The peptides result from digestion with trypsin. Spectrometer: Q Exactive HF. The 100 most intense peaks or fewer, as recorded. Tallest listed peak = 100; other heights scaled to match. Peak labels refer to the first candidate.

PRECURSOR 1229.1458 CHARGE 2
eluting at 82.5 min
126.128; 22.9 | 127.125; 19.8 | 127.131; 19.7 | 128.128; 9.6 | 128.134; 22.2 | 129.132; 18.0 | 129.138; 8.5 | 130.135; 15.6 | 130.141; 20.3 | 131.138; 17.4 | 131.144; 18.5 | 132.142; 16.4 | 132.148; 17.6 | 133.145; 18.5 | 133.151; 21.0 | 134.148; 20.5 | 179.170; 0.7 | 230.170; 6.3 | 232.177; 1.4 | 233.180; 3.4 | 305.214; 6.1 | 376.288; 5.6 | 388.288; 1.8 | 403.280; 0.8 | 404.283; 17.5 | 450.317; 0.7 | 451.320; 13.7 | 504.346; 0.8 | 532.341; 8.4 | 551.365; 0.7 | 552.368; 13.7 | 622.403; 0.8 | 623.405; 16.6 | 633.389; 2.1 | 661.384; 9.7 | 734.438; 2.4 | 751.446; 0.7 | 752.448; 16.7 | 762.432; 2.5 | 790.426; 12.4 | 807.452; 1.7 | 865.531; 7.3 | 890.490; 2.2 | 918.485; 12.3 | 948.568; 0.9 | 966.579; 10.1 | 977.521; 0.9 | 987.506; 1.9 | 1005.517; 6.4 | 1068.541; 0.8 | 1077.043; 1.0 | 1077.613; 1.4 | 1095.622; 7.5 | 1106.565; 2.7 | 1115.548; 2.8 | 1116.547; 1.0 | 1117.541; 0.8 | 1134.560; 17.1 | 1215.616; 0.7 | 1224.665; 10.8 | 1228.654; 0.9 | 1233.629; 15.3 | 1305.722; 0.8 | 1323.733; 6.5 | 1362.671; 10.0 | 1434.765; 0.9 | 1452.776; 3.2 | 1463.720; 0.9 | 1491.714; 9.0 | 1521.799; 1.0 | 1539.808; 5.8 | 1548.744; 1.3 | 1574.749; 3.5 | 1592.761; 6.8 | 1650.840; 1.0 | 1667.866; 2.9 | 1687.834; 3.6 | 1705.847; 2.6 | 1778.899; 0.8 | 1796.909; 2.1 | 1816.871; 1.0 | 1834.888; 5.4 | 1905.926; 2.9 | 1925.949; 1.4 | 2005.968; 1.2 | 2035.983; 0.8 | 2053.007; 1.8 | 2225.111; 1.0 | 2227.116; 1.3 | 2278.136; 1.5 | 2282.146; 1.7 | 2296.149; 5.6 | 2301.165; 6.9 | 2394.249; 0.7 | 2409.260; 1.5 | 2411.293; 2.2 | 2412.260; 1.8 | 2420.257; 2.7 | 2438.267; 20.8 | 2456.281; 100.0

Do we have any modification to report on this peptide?
Yes. What should be reported: a TMTpro tag on the N-terminus and a TMTpro tag on K16.

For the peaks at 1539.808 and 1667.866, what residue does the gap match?
gap=128.058; residue=glutamine (Q); residue mass=128.059

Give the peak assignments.
451.320 y1
552.368 y2
623.405 y3
752.448 y4
865.531 y5
966.579 y6
1095.622 y7
1224.665 y8
1323.733 y9
1452.776 y10
1539.808 y11
1667.866 y12
1796.909 y13
1925.949 y14
404.283 b1
532.341 b2
661.384 b3
790.426 b4
918.485 b5
1005.517 b6
1134.560 b7
1233.629 b8
1362.671 b9
1491.714 b10
1592.761 b11
1705.847 b12
1834.888 b13
1905.926 b14
734.438 y4-H2O
948.568 y6-H2O
1077.613 y7-H2O
1305.722 y9-H2O
1434.765 y10-H2O
1521.799 y11-H2O
1650.840 y12-NH3
1778.899 y13-H2O
2035.983 y15-H2O
987.506 b6-H2O
1215.616 b8-H2O
1574.749 b11-H2O
1687.834 b12-H2O
1816.871 b13-H2O
376.288 a1
504.346 a2
633.389 a3
762.432 a4
890.490 a5
977.521 a6
1106.565 a7
1463.720 a10
305.214 intact tag
126.128 reporter ion
127.125 reporter ion
127.131 reporter ion
128.128 reporter ion
128.134 reporter ion
129.132 reporter ion
129.138 reporter ion
130.135 reporter ion
130.141 reporter ion
131.138 reporter ion
131.144 reporter ion
132.142 reporter ion
132.148 reporter ion
133.145 reporter ion
133.151 reporter ion
134.148 reporter ion

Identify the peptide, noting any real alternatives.
[+304.2071]-VQEEQSEVEETIEATK[+304.2071] (99%)

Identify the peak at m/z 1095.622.
m/z 1095.622 is identified as y7, representing the last 7 residues (ETIEATK), charge 1+.

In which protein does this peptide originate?
Neurofilament light polypeptide (Nefl, P19527), residues 448 to 463.

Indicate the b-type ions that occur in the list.
b1, b2, b3, b4, b5, b6, b7, b8, b9, b10, b11, b12, b13 and b14.

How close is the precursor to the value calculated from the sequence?
From the calculated m/z, 1229.1462, an error of -0.4 ppm follows.